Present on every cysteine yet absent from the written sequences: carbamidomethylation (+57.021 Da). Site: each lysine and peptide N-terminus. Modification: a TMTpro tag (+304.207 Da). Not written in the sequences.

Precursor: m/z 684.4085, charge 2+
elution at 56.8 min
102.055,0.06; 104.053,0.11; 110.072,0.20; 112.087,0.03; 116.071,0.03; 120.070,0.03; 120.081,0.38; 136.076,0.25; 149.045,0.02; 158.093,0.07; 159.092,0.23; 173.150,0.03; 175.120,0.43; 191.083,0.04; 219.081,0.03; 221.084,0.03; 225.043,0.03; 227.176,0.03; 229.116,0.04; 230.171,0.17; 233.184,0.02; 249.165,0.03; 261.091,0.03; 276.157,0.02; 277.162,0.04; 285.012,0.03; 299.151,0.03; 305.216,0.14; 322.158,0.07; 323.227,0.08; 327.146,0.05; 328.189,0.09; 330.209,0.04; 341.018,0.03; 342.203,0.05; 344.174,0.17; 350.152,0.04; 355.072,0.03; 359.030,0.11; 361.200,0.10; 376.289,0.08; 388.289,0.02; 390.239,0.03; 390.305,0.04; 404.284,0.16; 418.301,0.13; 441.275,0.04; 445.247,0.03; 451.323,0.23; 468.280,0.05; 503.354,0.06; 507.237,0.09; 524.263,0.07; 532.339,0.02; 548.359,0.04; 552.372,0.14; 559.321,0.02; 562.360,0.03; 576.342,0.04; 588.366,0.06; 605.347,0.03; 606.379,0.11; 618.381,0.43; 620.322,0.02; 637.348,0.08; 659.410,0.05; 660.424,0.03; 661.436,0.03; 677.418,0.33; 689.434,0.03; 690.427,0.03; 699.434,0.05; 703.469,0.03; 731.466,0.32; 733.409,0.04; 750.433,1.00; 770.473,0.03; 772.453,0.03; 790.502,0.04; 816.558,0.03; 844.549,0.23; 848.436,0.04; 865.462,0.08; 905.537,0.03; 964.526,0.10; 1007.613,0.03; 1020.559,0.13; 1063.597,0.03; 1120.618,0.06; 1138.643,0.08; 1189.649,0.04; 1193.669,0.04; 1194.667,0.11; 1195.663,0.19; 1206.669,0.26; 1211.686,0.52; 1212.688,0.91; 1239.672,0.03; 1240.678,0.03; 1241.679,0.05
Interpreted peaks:
- y1+ +R, 175.120
- y2+ +W, 361.200
- y3+ +Y, 524.263
- y4+ +L, 637.348
- y5+ +L, 750.433
- y6+ +D, 865.462
- y7+ +V, 964.526
- b1+ +V, 404.284
- b2+ +V, 503.354
- b3+ +D, 618.381
- b4+ +L, 731.466
- b5+ +L, 844.549
- b6+ +Y, 1007.613
- y1-NH3+, 158.093
- y2-NH3+, 344.174
- y3-NH3+, 507.237
- y4-NH3+, 620.322
- y5-NH3+, 733.409
- y6-NH3+, 848.436
- a1+, 376.289
- a4+, 703.469
- a5+, 816.558
- internal VDL, 328.189
- internal DLL, 342.203
- internal LLY, 390.239
- internal VDLL, 441.275
- Imm-R-NH3, 112.087
- Imm-Y, 136.076
- Imm-W, 159.092
- intact tag, 305.216
Putative peptide: VVDLLYWR (0.99)
PTMs: only the fixed ones; Precursor mass error: +6.6 ppm; Share of listed intensity explained: 43%; Backbone bonds with an ion: 7 of 7; Protein: Reticulon-4 (Rtn4, Q99P72); Location: 975-982; Organism: Mus musculus
Likely co-fragmented peptide: ISTAIDDMEAFTK [z=3] - y1+ 451.323, y2+ 552.372, b3+ 606.379, b4+ 677.418, y3+ 699.434, y4+ 770.473, b5+ 790.502, b7+ 1020.559

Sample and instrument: Source organism: Mus musculus. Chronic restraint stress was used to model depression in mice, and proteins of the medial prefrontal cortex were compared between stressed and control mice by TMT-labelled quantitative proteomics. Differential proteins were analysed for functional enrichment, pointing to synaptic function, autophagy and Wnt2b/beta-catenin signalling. Conditions of this sample: material: medial prefrontal cortex. The sample was digested using trypsin. The instrument was Orbitrap Fusion Lumos.